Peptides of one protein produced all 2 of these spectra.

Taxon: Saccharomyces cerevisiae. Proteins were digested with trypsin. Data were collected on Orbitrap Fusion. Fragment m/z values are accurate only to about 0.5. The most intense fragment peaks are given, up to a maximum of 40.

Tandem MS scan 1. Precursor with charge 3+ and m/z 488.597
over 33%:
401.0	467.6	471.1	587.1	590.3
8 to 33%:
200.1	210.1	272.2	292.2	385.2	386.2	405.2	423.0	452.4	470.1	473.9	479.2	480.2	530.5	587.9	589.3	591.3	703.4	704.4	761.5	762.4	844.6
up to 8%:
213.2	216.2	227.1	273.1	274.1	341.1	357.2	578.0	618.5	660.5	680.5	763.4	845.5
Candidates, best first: {"[+57.0215]-SM[+15.9949]LSKPETLSIGK": 0.85}
Peaks accounted for: 618.5 y6; 844.6 y8; 423.0 y8^2; 530.5 y10^2; 587.1 y11^2; 660.5 y12^2; 292.2 b2; 405.2 b3; 578.0 y11-H2O^2; 845.5 y8 M+1

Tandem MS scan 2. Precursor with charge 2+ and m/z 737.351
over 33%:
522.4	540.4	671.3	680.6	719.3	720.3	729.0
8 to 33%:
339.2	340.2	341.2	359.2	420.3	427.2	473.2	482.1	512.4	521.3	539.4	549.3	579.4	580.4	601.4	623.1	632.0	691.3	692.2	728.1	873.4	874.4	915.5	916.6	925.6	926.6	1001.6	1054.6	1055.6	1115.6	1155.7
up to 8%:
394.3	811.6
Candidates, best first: {"NPFNKPNIETGEN": 0.99}
Peaks accounted for: 420.3 y4; 549.3 y5; 873.4 y8; 1001.6 y9; 1115.6 y10; 632.0 y11^2; 680.6 y12^2; 359.2 b3; 473.2 b4; 601.4 b5; 925.6 b8; 1054.6 b9; 1155.7 b10; 623.1 y11-H2O^2; 728.1 prec-H2O^2; 874.4 y8 M+1; 926.6 b8 M+1; 1055.6 b9 M+1

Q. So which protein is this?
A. SWI/SNF complex subunit SWI3 (SWI3, P32591).

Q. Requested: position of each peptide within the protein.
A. SMLSKPETLSIGK (772-784), NPFNKPNIETGEN (785-797).

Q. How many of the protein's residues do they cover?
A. 3% (26 of 825 residues).